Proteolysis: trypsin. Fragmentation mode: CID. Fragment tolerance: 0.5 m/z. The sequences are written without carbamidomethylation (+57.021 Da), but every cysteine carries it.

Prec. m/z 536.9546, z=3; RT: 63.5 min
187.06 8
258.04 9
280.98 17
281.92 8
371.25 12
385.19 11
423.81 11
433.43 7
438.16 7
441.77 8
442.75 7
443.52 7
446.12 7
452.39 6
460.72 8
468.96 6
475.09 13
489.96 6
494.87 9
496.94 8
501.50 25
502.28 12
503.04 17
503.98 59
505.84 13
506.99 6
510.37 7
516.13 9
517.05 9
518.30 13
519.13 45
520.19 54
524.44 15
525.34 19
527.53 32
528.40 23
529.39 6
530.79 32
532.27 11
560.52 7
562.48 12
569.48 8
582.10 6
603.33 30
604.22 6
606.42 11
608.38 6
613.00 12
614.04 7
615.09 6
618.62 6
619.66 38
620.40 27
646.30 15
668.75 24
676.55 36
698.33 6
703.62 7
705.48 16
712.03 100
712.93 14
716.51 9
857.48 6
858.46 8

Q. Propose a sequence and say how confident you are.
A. GEALDLQHAAAFLPR (0.99)

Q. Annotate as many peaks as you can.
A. y3 at 385.19 | y4 at 532.27 | y5 at 603.33 | y8²⁺ at 441.77 | y9²⁺ at 505.84 | y10²⁺ at 562.48 | y11²⁺ at 619.66 | y12²⁺ at 676.55 | y13²⁺ at 712.03 | y13³⁺ at 475.09 | b2 at 187.06 | b3 at 258.04 | b4 at 371.25 | b10²⁺ at 503.98 | b12²⁺ at 613.00 | b8-H2O²⁺ at 423.81 | b10-H2O²⁺ at 494.87 | y5 isotope at 604.22